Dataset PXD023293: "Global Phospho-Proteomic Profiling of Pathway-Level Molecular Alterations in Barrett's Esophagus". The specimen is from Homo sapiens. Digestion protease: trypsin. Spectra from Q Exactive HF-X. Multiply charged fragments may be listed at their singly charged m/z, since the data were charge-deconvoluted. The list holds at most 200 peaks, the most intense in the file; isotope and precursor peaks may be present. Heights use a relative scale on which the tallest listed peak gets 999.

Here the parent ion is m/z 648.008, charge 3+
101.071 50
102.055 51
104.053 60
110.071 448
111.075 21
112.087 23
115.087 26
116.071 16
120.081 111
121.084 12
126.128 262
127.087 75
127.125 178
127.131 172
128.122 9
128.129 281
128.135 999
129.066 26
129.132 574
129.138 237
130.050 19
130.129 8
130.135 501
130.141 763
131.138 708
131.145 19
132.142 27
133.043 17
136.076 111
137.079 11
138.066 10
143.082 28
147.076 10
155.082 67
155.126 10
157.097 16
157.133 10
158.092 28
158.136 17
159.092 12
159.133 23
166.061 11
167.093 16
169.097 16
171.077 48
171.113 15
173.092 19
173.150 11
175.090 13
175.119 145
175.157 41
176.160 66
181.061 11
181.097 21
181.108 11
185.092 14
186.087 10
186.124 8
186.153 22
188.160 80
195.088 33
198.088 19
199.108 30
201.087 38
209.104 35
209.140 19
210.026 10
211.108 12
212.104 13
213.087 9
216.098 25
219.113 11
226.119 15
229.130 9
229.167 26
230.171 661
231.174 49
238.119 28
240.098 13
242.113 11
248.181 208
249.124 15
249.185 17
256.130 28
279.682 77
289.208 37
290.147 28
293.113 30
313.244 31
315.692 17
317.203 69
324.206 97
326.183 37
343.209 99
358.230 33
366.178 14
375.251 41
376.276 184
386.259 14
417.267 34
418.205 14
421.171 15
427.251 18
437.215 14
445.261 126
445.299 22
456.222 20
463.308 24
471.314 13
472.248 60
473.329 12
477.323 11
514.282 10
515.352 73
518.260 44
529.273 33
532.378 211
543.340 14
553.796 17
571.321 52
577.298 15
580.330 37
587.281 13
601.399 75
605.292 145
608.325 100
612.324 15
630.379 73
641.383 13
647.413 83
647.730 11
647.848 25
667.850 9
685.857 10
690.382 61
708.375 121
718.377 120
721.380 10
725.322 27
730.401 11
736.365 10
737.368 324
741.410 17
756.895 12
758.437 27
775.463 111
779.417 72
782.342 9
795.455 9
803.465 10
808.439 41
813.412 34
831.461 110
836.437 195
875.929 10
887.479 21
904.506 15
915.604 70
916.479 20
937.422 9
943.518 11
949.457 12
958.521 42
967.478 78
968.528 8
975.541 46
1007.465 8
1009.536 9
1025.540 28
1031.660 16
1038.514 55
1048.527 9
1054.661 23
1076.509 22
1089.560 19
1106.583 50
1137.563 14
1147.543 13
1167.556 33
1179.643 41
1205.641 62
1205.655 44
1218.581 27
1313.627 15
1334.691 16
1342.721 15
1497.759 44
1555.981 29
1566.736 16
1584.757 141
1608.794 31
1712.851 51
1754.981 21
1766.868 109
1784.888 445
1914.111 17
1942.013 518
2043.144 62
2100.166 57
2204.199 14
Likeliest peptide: [TMT6plex]-QSAMAIC[Carbamidomethyl]QHFYK[TMT6plex] (0.90)
Modifications: a TMT 6/10/11-plex tag on the N-terminus, carbamidomethylation on C7 and a TMT 6/10/11-plex tag on K12 | Formula: C81[13C]8H138N20[15N]2O22S2 | Backbone bonds with an ion: 5 of 11 | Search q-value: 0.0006 | Protein match: Mucolipin-3 (MCOLN3, Q8TDD5) | Observed mass: 1941.002 Da | Order not fixed by the main ion series: A3-A5, C7-Y11
Annotated peaks: 376.276 [y1], 1497.759 [y10], 358.230 [b1], 445.261 [b2], 718.377 [b5], 831.461 [b6], 1566.736 [b11], 427.251 [b2-H2O], 417.267 [a2], 690.382 [a5], 803.465 [a6], 1942.013 [parent], 101.071 [imm. Q], 104.053 [imm. M], 110.071 [imm. H], 120.081 [imm. F], 133.043 [imm. C(cam)], 136.076 [imm. Y], 230.171 [cleaved tag], 126.128 [tag reporter], 127.125 [tag reporter], 127.131 [tag reporter], 128.122 [tag reporter], 128.129 [tag reporter], 128.135 [tag reporter], 129.132 [tag reporter], 129.138 [tag reporter], 130.129 [tag reporter], 130.135 [tag reporter], 130.141 [tag reporter], 131.138 [tag reporter], 131.145 [tag reporter], 111.075 [imm. H 13C], 121.084 [imm. F 13C], 132.142 [tag reporter 13C], 137.079 [imm. Y 13C], 231.174 [cleaved tag 13C]